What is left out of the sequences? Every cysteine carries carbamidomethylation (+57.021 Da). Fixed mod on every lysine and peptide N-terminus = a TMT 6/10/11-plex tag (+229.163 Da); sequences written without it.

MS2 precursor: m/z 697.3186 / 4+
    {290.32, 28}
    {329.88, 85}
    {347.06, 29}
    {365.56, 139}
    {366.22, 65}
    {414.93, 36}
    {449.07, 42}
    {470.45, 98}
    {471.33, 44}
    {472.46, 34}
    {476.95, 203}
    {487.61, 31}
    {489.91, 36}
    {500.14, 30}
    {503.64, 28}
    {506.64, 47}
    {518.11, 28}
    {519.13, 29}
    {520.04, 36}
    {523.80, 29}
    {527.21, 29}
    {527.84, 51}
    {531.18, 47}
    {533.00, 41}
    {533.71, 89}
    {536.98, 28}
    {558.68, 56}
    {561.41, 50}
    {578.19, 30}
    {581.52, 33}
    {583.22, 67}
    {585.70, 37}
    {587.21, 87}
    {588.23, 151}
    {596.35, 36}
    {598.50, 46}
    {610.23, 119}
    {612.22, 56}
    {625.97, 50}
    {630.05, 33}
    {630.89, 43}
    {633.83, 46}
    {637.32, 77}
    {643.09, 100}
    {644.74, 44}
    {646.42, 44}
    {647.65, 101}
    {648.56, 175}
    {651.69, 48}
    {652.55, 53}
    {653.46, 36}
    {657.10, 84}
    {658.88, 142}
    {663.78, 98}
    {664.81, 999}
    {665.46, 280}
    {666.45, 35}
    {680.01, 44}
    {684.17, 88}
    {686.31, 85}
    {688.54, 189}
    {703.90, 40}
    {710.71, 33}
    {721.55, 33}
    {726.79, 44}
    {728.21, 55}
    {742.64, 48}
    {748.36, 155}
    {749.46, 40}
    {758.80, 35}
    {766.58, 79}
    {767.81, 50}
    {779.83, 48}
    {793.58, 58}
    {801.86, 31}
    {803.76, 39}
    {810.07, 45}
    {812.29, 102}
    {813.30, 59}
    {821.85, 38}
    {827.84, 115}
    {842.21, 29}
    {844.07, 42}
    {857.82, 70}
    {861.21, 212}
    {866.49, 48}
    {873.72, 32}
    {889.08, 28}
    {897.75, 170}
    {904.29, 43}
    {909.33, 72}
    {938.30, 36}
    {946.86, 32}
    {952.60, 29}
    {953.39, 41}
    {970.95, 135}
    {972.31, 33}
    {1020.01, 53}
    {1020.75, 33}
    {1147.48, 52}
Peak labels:
y5	587.21
y6^2 +A	329.88
y9^2 +PPS	470.45
y16^2	861.21
b5	748.36
b7 +FG	952.60
b7^2	476.95
y18-H3PO4^2	897.75
y19-H3PO4^2	970.95
b13^2 or y16-H3PO4^2	812.29
b5 M+1	749.46
Ranked matches:
- NVM[Oxidation]SAFGLTDDQVS[Phospho]GPPSAPAEDR (prob. 70%)
- NVM[Oxidation]SAFGLTDDQVSGPPS[Phospho]APAEDR (prob. 25%)

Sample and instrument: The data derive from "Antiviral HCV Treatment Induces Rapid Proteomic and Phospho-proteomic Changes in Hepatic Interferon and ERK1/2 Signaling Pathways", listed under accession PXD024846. Organism(s): Homo sapiens. Conditions of this sample: material: liver biopsy; clinical group: chronic hepatitis C virus infection; treatment: before and after direct-acting antiviral therapy mixed in TMT plex. Spectra were acquired on Orbitrap Fusion. Fragment m/z values are accurate only to about 0.5.